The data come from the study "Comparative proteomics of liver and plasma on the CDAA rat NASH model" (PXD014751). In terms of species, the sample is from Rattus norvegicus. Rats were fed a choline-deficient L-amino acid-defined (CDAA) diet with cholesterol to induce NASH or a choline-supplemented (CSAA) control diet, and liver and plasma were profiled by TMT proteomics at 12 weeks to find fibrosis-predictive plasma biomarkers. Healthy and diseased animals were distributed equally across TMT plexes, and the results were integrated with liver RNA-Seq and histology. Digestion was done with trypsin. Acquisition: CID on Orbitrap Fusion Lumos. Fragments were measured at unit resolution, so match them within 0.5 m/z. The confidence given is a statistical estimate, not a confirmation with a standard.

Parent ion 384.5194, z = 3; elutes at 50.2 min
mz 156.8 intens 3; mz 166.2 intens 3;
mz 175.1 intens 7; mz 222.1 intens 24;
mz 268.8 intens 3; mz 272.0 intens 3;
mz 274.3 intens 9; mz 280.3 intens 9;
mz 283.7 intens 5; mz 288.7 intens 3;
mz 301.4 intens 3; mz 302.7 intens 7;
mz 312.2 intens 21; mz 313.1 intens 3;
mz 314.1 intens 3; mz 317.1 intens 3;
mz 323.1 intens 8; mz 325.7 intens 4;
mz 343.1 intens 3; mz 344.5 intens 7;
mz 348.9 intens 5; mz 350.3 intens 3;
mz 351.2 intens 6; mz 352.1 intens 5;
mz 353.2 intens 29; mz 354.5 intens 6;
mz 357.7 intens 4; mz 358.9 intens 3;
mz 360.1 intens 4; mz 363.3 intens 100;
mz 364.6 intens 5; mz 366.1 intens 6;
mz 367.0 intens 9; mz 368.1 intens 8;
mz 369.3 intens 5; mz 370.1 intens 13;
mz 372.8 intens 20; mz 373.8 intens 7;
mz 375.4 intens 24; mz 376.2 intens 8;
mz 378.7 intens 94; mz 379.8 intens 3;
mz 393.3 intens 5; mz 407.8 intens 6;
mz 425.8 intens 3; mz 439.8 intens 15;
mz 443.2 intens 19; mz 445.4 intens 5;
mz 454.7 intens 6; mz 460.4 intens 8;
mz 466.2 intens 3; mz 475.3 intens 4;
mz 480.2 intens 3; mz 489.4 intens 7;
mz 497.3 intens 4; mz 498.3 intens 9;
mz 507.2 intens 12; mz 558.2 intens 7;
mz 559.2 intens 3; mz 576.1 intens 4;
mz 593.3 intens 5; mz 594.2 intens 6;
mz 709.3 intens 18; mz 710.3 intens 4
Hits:
1) [+229.1629]-YNSDMHR	very strong
Error: -2.5 ppm; Backbone bonds with an ion: 6 of 6; Measured neutral mass: 1150.536 Da
Peak annotations: 175.1 y1+; 312.2 y2+; 443.2 y3+; 222.1 y3++; 558.2 y4+; 323.1 y5++; 393.3 b1+; 507.2 b2+; 594.2 b3+; 709.3 b4+; 378.7 prec-H2O+++; 559.2 y4+ isotope; 710.3 b4+ isotope